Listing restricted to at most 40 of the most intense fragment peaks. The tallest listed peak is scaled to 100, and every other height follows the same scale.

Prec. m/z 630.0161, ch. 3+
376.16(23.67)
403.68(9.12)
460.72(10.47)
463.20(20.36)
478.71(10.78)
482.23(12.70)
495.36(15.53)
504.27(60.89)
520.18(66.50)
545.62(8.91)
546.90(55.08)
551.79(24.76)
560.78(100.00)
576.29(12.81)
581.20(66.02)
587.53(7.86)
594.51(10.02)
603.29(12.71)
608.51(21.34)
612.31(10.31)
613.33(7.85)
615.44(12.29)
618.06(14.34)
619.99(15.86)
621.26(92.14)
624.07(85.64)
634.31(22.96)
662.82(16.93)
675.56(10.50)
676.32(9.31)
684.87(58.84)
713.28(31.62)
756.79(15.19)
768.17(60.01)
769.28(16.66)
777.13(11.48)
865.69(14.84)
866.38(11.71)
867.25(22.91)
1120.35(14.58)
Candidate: (tmt)-RQYENSIFTGSK(tmt) - 99%
Mods: a TMT 6/10/11-plex tag on the N-terminus and a TMT 6/10/11-plex tag on K12
Calculated mass: 1887.0256 Da
Precursor mass error: +0.5 ppm
Matched intensity: 67%
Backbone bonds with an ion: 8 of 11
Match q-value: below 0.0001
Observed mass: 1887.026 Da
Fragment assignments:
  560.78 b7++
  621.26 y4
  624.07 parent-H2O+++
  520.18 y3
  504.27 b6++
  768.17 y5
  684.87 b9++
  713.28 b10++
  551.79 b7-H2O++
  376.16 y1
  634.31 b8++
  463.20 y2
  769.28 y5 isotope
  495.36 b6-H2O++
  756.79 b11++
  1120.35 b7
  603.29 y4-H2O
  460.72 b5++
  403.68 b4++

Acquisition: Organism: Mus musculus. The digestion used trypsin. Acquired with CID fragmentation. The fragment scans are low resolution (about ±0.5 m/z).